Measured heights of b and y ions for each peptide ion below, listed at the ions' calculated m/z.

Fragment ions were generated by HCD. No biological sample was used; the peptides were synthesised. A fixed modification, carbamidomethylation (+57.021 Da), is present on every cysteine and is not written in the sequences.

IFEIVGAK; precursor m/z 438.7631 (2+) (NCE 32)
147.113, int 14 y1
218.150, int 11 y2
261.160, int 18 b2
275.171, int 64 y3
374.240, int 60 y4
382.221, int 3 y7 2+
390.202, int 25 b3
487.324, int 37 y5
616.366, int 96 y6
763.435, int 100 y7

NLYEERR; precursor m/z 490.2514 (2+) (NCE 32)
175.119, int 100 y1
228.134, int 67 b2
295.156, int 4 y4 2+
331.220, int 71 y2
376.688, int 47 y5 2+
391.198, int 32 b3
433.230, int 50 y6 2+
460.263, int 26 y3
520.240, int 14 b4
589.305, int 24 y4
649.283, int 6 b5
752.369, int 63 y5
805.384, int 29 b6
865.453, int 4 y6

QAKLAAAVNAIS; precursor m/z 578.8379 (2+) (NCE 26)
219.134, int 14 y2
290.171, int 1 y3
377.235, int 6 b8 2+
404.214, int 2 y4
434.256, int 88 b9 2+
441.282, int 1 b4
469.775, int 100 b10 2+
512.319, int 6 b5
526.317, int 4 b11 2+
583.356, int 2 b6
654.393, int 3 b7
753.462, int 6 b8
867.505, int 3 b9
938.542, int 16 b10

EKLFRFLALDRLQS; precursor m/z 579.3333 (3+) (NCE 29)
252.150, int 1 y4 2+
258.145, int 7 b2
366.206, int 3 y6 2+
371.229, int 13 b3
503.294, int 16 y4
518.297, int 2 b4
559.840, int 1 b9 2+
609.851, int 40 y10 2+
617.353, int 3 b10 2+
618.321, int 24 y5
674.398, int 2 b5
683.385, int 71 y11 2+
731.405, int 12 y6
739.928, int 100 y12 2+
802.442, int 10 y7
803.975, int 1 y13 2+
1005.588, int 1 b8

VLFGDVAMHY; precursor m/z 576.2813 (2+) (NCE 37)
182.081, int 4 y1
213.160, int 37 b2
319.140, int 100 y2
368.160, int 2 y6 2+
450.181, int 24 y3
521.218, int 18 y4
620.286, int 12 y5
735.313, int 7 y6
792.334, int 29 y7
939.403, int 28 y8
1052.487, int 4 y9

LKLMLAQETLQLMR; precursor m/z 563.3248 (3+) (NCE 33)
175.119, int 43 y1
242.186, int 22 b2
306.159, int 24 y2
330.697, int 10 y5 2+
355.270, int 9 b3
399.749, int 6 b7 2+
419.243, int 49 y3
486.311, int 12 b4
547.302, int 100 y4
599.395, int 17 b5
660.386, int 61 y5
670.432, int 17 b6
761.434, int 56 y6
798.491, int 14 b7
890.476, int 50 y7
927.533, int 12 b8
1018.535, int 6 y8

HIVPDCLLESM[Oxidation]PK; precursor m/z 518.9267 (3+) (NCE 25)
147.113, int 1 y1
224.139, int 3 b4 2+
244.166, int 14 y2
251.150, int 5 b2
281.653, int 7 b5 2+
350.219, int 28 b3
360.683, int 21 y6 2+
361.668, int 16 b6 2+
391.201, int 5 y3
417.225, int 3 y7 2+
418.210, int 11 b7 2+
474.752, int 5 b8 2+
478.233, int 38 y4
497.241, int 2 y8 2+
562.298, int 19 b5
607.276, int 100 y5
720.360, int 99 y6
722.329, int 73 b6
833.444, int 14 y7
835.413, int 59 b7
948.497, int 3 b8